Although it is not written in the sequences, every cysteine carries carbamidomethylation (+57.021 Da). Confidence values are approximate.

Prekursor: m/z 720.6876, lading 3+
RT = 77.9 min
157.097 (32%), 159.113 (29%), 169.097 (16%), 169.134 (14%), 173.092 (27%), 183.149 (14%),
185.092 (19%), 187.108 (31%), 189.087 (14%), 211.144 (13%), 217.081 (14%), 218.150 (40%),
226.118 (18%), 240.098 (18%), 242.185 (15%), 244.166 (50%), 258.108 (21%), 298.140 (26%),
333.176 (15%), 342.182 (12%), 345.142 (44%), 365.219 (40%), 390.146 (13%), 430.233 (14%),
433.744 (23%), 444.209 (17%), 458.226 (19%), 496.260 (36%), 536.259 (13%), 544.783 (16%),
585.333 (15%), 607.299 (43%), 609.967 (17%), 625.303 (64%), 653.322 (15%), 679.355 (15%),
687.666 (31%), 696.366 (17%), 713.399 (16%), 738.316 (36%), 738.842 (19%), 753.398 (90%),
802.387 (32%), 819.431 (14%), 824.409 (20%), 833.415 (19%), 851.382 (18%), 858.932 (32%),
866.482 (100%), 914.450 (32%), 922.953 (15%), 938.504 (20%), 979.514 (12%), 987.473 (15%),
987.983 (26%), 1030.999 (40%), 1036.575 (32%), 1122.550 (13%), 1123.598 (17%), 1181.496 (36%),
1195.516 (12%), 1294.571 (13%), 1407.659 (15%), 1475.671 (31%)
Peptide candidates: no reliable match
Measured neutral mass: 2159.041 Da

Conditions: Sample from Homo sapiens. The study asks how PRMT2/4-mediated arginine methylation regulates BRD4 in transcription and DNA repair. Myc-BRD4 expressed in HEK293T cells was immunoprecipitated, gel-separated and digested to map arginine methylation sites by LC-MS/MS. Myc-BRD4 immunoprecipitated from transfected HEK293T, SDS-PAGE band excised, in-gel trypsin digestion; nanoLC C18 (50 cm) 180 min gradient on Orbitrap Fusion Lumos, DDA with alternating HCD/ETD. Conditions of this sample: strain: HEK293T; material: Myc-BRD4 immunoprecipitate gel band; genotype: overexpression of Myc-BRD4. Proteolysis: trypsin. Precursors were fragmented using HCD; instrument: Orbitrap Fusion Lumos.